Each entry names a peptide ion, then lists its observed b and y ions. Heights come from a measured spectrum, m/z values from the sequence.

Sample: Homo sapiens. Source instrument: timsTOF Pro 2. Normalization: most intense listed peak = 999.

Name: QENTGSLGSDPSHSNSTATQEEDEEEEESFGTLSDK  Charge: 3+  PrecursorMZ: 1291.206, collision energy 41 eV
262.140 : 400 (y2)
372.151 : 405 (b3)
620.325 : 771 (y6)
854.425 : 337 (y8)
989.417 : 331 (b10)
1442.100 : 999 (y26²⁺)

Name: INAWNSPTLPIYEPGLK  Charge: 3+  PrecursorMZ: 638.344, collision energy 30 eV
414.271 : 540 (y4)
458.761 : 430 (y8²⁺)
485.251 : 546 (b4)
543.314 : 314 (y5)
599.294 : 546 (b5)
614.353 : 639 (y11²⁺)
657.869 : 912 (y12²⁺)
686.326 : 633 (b6)
706.377 : 691 (y6)
714.890 : 825 (y13²⁺)
783.378 : 308 (b7)
819.461 : 999 (y7)
884.426 : 302 (b8)
916.514 : 366 (y8)
997.510 : 488 (b9)
1314.730 : 488 (y12)